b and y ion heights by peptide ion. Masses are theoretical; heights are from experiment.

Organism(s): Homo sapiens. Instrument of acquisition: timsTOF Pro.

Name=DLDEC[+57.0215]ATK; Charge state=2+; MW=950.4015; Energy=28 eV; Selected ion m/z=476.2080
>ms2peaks
723.298=76(y6) 704.256=51(b6) 608.271=100(y5)
479.228=77(y4) 344.145=86(b3)

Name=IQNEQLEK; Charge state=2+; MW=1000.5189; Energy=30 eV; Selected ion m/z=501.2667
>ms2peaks
888.442=84(y7) 760.384=100(y6) 646.341=53(y5)
613.294=34(b5) 517.298=45(y4) 485.235=43(b4)
389.239=29(y3) 356.193=19(b3) 276.155=33(y2)

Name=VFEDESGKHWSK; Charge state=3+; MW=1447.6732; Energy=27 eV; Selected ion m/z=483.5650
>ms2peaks
1073.501=31(y9) 958.474=50(y8) 829.432=53(y7)
742.399=17(y6) 685.378=40(y5) 675.310=65(y11++)
601.775=90(y10++) 557.283=100(y4) 479.741=48(y8++)
420.224=33(y3)

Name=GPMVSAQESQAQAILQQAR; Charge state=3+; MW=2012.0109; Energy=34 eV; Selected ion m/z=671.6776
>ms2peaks
1285.584=30(b13) 1015.451=37(b10) 998.574=35(y9)
927.537=87(y8) 887.393=29(b9) 799.478=73(y7)
735.887=45(y13++) 728.441=100(y6) 671.318=66(b7)
615.357=57(y5) 543.260=35(b6) 502.273=72(y4)
385.190=57(b4) 374.215=46(y3) 286.122=15(b3)

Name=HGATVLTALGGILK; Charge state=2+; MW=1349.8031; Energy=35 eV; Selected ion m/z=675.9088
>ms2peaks
1213.751=63(y13) 1204.705=29(b13) 1156.730=43(y12)
1091.621=31(b12) 1085.693=13(y11) 984.645=61(y10)
978.537=79(b11) 921.515=42(b10) 885.577=54(y9)
864.494=71(b9) 772.493=70(y8) 751.410=86(b8)
680.373=64(b7) 671.445=48(y7) 600.408=86(y6)
579.325=93(b6) 487.324=47(y5) 466.241=42(b5)
430.302=52(y4) 367.172=100(b4) 266.125=76(b3)
260.197=55(y2) 195.088=60(b2)

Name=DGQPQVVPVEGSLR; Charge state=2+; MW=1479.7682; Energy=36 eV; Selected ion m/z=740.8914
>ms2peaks
1180.668=92(y11) 1083.616=100(y10) 955.557=81(y9)
856.489=52(y8) 757.420=90(y7) 724.362=70(b7)
625.294=62(b6)

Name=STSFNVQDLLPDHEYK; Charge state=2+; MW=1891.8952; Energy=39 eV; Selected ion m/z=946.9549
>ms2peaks
1454.691=75(b13) 1257.611=82(y10) 1129.552=83(y9)
992.468=74(b9) 901.441=61(y7) 879.384=90(b8)
788.357=99(y6) 636.299=100(b6) 576.278=99(y4)
537.230=20(b5) 439.219=93(y3)

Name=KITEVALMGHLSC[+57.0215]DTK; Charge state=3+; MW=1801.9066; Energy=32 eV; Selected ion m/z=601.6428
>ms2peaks
1331.645=39(y12) 1232.576=30(y11) 1161.539=55(y10)
1048.455=51(y9) 917.415=54(y8) 886.507=61(b8)
860.393=45(y7) 837.913=97(y15++) 781.371=37(y14++)
778.384=60(b14++) 755.466=59(b7) 723.334=69(y6)
666.326=100(y12++) 642.382=28(b6) 616.792=62(y11++)
610.250=65(y5) 581.273=50(y10++) 571.345=45(b5)
524.731=77(y9++) 523.218=29(y4) 459.211=41(y8++)
430.700=66(y7++) 248.160=50(y2)

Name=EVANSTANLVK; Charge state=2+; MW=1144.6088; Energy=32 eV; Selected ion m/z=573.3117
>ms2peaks
1016.573=13(y10) 917.505=50(y9) 900.442=11(b9)
846.468=100(y8) 787.358=4(b8) 732.425=88(y7)
673.315=19(b7) 645.393=57(y6) 602.278=21(b6)
544.345=43(y5) 501.230=16(b5) 473.308=30(y4)
414.198=9(b4) 359.265=51(y3) 300.155=16(b3)
246.181=13(y2) 229.118=15(b2)

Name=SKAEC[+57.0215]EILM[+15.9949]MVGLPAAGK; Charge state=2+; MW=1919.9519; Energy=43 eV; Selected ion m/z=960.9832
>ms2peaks
1478.705=41(b13) 1103.595=43(y11) 931.455=82(b8)
843.476=71(y9) 818.371=47(b7) 712.435=64(y8)
613.367=80(y7) 556.345=100(y6) 443.261=96(y5)
416.214=79(b4)

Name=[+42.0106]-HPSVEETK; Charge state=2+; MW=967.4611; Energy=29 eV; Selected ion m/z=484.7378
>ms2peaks
822.363=52(b7) 721.315=55(b6) 592.273=88(b5)
506.246=76(y4) 463.230=75(b4) 377.203=100(y3)
248.160=95(y2)